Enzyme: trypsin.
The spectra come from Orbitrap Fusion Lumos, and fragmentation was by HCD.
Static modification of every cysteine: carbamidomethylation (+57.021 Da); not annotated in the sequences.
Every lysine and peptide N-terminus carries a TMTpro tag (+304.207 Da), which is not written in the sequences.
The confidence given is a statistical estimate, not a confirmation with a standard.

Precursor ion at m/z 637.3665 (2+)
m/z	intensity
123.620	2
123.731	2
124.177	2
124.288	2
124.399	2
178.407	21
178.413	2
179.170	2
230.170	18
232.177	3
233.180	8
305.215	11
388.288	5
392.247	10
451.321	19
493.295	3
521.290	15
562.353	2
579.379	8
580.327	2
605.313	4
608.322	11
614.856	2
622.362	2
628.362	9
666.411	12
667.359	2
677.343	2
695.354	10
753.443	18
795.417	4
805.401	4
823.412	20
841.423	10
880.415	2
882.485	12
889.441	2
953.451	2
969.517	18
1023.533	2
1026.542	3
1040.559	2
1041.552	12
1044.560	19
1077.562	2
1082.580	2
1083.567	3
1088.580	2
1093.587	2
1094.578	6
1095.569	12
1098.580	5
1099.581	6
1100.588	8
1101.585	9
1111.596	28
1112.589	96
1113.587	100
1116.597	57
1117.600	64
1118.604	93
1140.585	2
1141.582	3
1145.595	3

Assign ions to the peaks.
451.321 is y(1)+ +K, 579.379 is y(3)+ +GA, 666.411 is y(4)+ +S, 882.485 is y(6)+ +TD, 392.247 is b(1)+ +S, 493.295 is b(2)+ +T, 608.322 is b(3)+ +D, 695.354 is b(4)+ +S, 823.412 is b(6)+ +GA, 562.353 is y(3)-NH3+, 677.343 is b(4)-H2O+, 805.401 is b(6)-H2O+, 580.327 is a(3)+, 667.359 is a(4)+, 795.417 is a(6)+, 628.362 is precursor-H2O++, 305.215 is intact tag

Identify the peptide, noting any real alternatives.
STDSGAK, 0.95

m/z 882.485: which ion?
The peak at m/z 882.485 is assigned to y(6)+, which represents the last 6 residues (TDSGAK), charge 1+.

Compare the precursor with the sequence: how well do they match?
The error is +1.1 ppm relative to the theoretical m/z of 637.3658.

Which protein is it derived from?
Zinc finger ZZ-type and EF-hand domain-containing protein 1 (ZZEF1, O43149), residues 981 to 987.